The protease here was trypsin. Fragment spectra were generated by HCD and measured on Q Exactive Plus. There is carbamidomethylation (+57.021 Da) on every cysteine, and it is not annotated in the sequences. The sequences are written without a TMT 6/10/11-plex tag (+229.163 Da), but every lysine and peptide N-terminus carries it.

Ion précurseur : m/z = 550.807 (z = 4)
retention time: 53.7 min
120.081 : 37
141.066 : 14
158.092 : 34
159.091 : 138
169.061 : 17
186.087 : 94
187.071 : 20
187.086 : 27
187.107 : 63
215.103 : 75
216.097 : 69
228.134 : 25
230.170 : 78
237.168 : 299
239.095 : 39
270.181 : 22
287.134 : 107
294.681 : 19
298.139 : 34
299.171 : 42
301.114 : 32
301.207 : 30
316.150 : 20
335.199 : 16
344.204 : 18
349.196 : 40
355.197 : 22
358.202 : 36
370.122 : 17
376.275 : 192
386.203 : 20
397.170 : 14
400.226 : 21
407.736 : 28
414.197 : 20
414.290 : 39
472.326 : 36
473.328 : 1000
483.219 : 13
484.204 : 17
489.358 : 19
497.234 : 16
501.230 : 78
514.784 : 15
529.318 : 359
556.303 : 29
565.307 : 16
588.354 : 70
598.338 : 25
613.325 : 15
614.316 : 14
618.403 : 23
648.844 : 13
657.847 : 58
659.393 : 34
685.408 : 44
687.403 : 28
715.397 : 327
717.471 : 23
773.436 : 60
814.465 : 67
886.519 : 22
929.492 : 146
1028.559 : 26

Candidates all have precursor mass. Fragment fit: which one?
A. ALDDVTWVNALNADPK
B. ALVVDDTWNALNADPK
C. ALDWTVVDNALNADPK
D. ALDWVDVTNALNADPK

The answer is ALDWVDVTNALNADPK, option D. Match counts for b and y ions: 11 for A, 10 for B, 12 for C and 15 for D.

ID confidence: almost certain
Fragment ions:
y_2: 473.328
b_3: 529.318
b_4: 715.397
y_2^2+: 237.168
y_1: 376.275
b_6: 929.492
imm(W): 159.091
TNA internal: 287.134
NA internal: 186.087
intact tag: 230.170
VD internal: 215.103
y_3: 588.354
TN internal: 216.097
b_5: 814.465
VD-CO internal: 187.107
y_5: 773.436
NAL internal: 299.171
b_2: 414.290
y_4: 659.393
NA-CO internal: 158.092
DVT-H2O internal: 298.139
NAD internal: 301.114
b_1: 301.207
a_4: 687.403
b_7: 1028.559
LN internal: 228.134
y_6: 886.519
VTNA internal: 386.203
LNAD internal: 414.197
DVT internal: 316.150
AD internal: 187.071
y_3^2+: 294.681